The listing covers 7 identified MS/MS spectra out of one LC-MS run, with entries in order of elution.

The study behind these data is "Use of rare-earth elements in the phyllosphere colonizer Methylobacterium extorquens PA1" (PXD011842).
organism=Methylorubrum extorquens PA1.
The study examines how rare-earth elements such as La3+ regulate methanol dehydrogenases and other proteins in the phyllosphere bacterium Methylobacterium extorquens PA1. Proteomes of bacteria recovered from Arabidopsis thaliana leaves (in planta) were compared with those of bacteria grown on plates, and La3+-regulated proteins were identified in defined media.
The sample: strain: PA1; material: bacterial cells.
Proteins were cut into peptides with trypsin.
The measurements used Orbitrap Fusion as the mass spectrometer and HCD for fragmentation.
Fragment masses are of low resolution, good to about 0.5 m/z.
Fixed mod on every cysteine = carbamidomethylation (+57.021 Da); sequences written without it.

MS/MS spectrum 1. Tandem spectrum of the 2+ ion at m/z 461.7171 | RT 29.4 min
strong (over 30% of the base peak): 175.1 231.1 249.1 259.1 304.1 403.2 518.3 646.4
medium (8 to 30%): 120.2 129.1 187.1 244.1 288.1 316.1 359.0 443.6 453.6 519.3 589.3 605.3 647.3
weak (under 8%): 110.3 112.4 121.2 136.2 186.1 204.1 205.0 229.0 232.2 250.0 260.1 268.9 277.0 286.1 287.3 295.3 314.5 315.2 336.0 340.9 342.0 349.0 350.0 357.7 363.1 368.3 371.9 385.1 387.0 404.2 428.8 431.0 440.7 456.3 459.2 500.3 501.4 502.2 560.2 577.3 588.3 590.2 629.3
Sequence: EFGADVER (99%)
Backbone bonds with an ion: 6 of 7
Assigned peaks: 120.2 (F immonium) | 175.1 (y1) | 249.1 (a2) | 259.1 (b2-H2O) | 304.1 (y2) | 316.1 (b3-H2O) | 403.2 (y3) | 404.2 (y3 iso1) | 500.3 (y4-H2O) | 518.3 (y4) | 519.3 (y4 iso1) | 589.3 (y5) | 590.2 (y5 iso1) | 629.3 (y6-NH3) | 646.4 (y6) | 647.3 (y6 iso1)

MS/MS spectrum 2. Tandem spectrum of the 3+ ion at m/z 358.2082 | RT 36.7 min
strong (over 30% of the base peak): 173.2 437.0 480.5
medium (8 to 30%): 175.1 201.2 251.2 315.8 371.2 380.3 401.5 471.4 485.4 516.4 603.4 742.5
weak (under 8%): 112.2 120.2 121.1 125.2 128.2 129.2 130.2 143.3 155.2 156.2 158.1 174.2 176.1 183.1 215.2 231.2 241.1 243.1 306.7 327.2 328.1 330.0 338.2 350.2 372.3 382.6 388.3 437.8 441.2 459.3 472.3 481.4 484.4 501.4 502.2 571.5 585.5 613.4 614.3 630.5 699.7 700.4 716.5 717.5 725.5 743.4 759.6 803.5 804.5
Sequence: LSIEEIGRR (99%)
Backbone bonds with an ion: 8 of 8
Assigned peaks: 173.2 (a2) | 175.1 (y1) | 201.2 (b2) | 251.2 (y4^2+) | 315.8 (y5^2+) | 371.2 (y3-NH3 or y6-H2O^2+) | 380.3 (y6^2+) | 388.3 (y3) | 437.0 (y7^2+) | 471.4 (y8-H2O^2+) | 480.5 (y8^2+) | 501.4 (y4) | 742.5 (b7) | 743.4 (b7 iso1) | 759.6 (y6)

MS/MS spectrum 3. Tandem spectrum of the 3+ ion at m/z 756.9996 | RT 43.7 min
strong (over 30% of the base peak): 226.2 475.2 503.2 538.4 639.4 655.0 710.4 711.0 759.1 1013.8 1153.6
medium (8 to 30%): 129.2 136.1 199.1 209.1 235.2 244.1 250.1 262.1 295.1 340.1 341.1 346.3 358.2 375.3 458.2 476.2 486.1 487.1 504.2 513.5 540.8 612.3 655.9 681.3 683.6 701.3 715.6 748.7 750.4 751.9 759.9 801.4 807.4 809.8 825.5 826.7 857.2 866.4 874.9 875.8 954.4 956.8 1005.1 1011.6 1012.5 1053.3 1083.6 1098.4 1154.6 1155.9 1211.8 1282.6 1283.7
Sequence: ENGGYMTPHEAAGEDATYISR (99%)
Backbone bonds with an ion: 13 of 20
Assigned peaks: 136.1 (Y immonium) | 226.2 (b2-H2O) | 244.1 (b2) | 262.1 (y2) | 340.1 (b4-H2O) | 358.2 (b4 or y3-NH3) | 375.3 (y3) | 503.2 (b5-H2O) | 504.2 (b5-H2O iso1) | 538.4 (y4) | 639.4 (y5) | 710.4 (y6 or y13^2+) | 759.1 (y14^2+) | 825.5 (y7) | 826.7 (y7 iso1) | 874.9 (y16^2+) | 954.4 (y8) | 956.8 (y17^2+) | 1011.6 (y9) | 1013.8 (y19^2+) | 1153.6 (y11) | 1154.6 (y11 iso1) | 1282.6 (y12) | 1283.7 (y12 iso1)

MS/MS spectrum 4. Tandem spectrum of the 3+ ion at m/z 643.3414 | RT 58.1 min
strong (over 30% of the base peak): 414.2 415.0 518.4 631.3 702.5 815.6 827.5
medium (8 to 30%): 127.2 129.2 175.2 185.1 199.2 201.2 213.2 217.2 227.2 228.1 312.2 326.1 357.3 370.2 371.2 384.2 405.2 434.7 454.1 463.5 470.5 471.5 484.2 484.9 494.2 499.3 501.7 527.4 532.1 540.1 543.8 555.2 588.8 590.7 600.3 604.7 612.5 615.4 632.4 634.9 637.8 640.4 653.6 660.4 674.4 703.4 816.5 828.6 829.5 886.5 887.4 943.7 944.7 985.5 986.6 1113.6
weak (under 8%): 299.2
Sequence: GNKDTGSPEVQIAILTER (99%)
Backbone bonds with an ion: 10 of 17
Assigned peaks: 175.2 (y1) | 405.2 (y3) | 415.0 (b4) | 499.3 (b5-NH3) | 518.4 (y4) | 555.2 (b6-H2O) | 631.3 (y5) | 632.4 (y5 iso1) | 634.9 (y11^2+) | 660.4 (b7) | 702.5 (y6) | 703.4 (y6 iso1) | 815.6 (y7) | 816.5 (y7 iso1) | 886.5 (b9) | 887.4 (b9 iso1) | 943.7 (y8) | 944.7 (y8 iso1) | 985.5 (b10) | 1113.6 (b11)

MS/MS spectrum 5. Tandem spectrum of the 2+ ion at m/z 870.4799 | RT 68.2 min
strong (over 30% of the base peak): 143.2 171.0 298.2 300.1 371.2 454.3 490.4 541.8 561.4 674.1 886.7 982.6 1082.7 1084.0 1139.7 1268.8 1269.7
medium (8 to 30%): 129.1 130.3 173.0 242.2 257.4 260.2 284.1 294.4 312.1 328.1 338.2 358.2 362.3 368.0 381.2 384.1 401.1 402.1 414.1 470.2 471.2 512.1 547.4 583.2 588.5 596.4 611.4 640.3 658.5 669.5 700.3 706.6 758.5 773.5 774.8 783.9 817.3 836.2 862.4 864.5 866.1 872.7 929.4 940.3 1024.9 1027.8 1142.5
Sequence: AVEATEGPVLVLAGAGTGK (99%)
Backbone bonds with an ion: 11 of 18
Assigned peaks: 129.1 (y1-H2O) | 143.2 (a2) | 171.0 (b2) | 300.1 (b3) | 362.3 (y4) | 371.2 (b4) | 454.3 (b5-H2O) | 490.4 (y6) | 541.8 (y12^2+) | 561.4 (y7) | 583.2 (b6-H2O) | 640.3 (b7-H2O) | 658.5 (b7) | 773.5 (y9) | 886.7 (y10) | 1082.7 (y12) | 1139.7 (y13) | 1268.8 (y14) | 1269.7 (y14 iso1)

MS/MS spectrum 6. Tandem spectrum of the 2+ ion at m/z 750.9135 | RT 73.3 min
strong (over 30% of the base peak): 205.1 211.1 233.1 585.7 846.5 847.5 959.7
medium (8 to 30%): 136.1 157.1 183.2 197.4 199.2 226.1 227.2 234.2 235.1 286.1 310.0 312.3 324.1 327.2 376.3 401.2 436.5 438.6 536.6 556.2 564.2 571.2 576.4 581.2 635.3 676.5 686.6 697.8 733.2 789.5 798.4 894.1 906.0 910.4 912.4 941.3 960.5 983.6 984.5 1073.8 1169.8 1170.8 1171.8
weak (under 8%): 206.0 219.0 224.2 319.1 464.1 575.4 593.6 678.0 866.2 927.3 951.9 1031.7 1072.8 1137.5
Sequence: TMVPLIGLTQAGSGR (99%)
Backbone bonds with an ion: 10 of 14
Assigned peaks: 157.1 (y1-H2O) | 205.1 (a2) | 233.1 (b2) | 319.1 (y3) | 376.3 (y4) | 401.2 (a4) | 575.4 (y6) | 585.7 (y12^2+) | 676.5 (y7) | 789.5 (y8) | 846.5 (y9) | 847.5 (y9 iso1) | 959.7 (y10) | 960.5 (y10 iso1) | 1072.8 (y11) | 1169.8 (y12)

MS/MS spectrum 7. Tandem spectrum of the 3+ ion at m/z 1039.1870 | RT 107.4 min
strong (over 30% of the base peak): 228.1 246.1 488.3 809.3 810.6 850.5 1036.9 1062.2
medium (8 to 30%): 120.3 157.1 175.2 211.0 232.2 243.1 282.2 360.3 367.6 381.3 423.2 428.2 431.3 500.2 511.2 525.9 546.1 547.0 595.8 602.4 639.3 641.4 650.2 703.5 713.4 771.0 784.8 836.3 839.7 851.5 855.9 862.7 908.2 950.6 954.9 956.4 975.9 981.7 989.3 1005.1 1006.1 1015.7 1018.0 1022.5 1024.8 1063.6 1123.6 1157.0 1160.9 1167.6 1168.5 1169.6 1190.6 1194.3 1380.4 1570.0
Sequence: SSALPPGMQQAVPLAVFGDWNVFTNGAQGR (90%)
Backbone bonds with an ion: 12 of 29
Assigned peaks: 120.3 (F immonium) | 157.1 (b2-H2O or y1-H2O) | 175.2 (y1) | 228.1 (b3-H2O) | 232.2 (y2) | 246.1 (b3) | 360.3 (y3) | 431.3 (y4) | 488.3 (y5) | 602.4 (y6) | 703.5 (y7) | 713.4 (a8) | 850.5 (y8) | 1015.7 (y19-H2O^2+) | 1024.8 (y19^2+) | 1063.6 (y10) | 1167.6 (b12)